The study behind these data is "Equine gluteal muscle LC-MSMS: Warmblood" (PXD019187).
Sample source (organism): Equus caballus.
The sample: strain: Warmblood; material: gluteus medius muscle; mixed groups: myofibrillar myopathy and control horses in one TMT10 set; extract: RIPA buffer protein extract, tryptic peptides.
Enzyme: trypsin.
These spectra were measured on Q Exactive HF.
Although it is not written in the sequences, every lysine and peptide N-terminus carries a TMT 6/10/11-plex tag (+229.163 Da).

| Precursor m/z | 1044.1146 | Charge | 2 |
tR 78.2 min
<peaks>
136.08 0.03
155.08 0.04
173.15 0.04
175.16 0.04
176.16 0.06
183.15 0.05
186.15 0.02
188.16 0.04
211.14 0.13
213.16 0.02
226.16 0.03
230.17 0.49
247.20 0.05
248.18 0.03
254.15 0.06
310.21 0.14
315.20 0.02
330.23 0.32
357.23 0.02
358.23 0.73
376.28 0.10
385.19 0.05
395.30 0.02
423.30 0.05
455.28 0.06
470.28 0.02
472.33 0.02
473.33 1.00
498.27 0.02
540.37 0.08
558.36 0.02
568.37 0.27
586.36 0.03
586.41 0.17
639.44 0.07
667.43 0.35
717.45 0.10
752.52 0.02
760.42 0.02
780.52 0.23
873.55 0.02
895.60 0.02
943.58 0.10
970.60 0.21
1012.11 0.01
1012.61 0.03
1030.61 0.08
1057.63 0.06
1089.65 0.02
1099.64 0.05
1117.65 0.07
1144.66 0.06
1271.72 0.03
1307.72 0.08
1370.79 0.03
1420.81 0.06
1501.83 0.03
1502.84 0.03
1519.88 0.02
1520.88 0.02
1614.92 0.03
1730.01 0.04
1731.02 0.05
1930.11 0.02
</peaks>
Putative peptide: QPLVIYSSPGVMLPK
Match probability: 99%
Calculated monoisotopic mass: 2086.2266 Da
Share of listed intensity explained: 92%
Bonds covered: 14 of 14
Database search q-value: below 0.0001
From protein: Carnitine O-acetyltransferase (CRAT, A0A9L0RUL7)
Position in protein: 112-126
Organism: Equus caballus
Residues the ladder does not order: none
Ion assignments: y1 376.28, y2 473.33, y3 586.41, y4 717.45, y6 873.55, y7 970.60, y8 1057.63, y9 1144.66, y10 1307.72, y11 1420.81, y12 1519.88, y14 1730.01, b1 358.23, b2 455.28, b3 568.37, b4 667.43, b5 780.52, b6 943.58, b7 1030.61, b8 1117.65, b10 1271.72, b11 1370.79, b12 1501.83, b13 1614.92, y12-NH3 1502.84, b7-H2O 1012.61, b8-H2O 1099.64, a1 330.23, a3 540.37, a4 639.44, a5 752.52, a8 1089.65, internal PG 155.08, internal PL-CO 183.15, internal PL 211.14, internal LV 213.16, internal PGV 254.15, internal PLV 310.21, internal PGVM 385.19, internal PLVI 423.30, internal PGVML 498.27, internal PLVIY 586.36, Imm-Y 136.08, intact tag 230.17, y12 isotope 1520.88, y14 isotope 1731.02